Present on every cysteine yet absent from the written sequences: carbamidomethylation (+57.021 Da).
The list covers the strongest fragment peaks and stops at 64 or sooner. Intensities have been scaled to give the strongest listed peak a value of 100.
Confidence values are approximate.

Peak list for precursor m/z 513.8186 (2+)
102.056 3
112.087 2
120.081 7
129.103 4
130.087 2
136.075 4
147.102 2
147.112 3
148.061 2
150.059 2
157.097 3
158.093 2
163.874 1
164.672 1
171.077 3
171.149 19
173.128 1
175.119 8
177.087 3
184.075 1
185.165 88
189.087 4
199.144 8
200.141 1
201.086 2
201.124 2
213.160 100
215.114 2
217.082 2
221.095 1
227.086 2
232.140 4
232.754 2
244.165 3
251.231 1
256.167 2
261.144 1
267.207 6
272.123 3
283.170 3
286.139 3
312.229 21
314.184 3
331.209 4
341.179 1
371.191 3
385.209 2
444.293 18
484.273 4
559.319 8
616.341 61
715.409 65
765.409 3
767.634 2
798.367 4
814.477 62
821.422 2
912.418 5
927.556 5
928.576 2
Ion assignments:
mz,ion
175.119,y1 +R
232.140,y2 +G
331.209,y3 +V
444.293,y4 +I
559.319,y5 +D
616.341,y6 +G
715.409,y7 +V
814.477,y8 +V
927.556,y9 +L
213.160,b2 +VL
312.229,b3 +V
158.093,y1-NH3
215.114,y2-NH3
314.184,y3-NH3
185.165,a2
129.103,internal VG-CO
157.097,internal VG
171.149,internal VV-CO
199.144,internal VV
256.167,internal VVG
272.123,internal VGD
286.139,internal GDI
371.191,internal VVGD
385.209,internal VGDI
112.087,imm R-NH3
Putative peptide: VLVVGDIVGR, 99%
Mods: none | Elemental formula: C46H83N13O13 | Error: -0.7 ppm | Matched intensity: 85% | Bond coverage: 9 of 9 | Measured neutral mass: 1025.623 Da | Order not shown by the fragments: none

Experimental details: The protease here was trypsin. MS/MS on Q Exactive HF, fragmentation by HCD.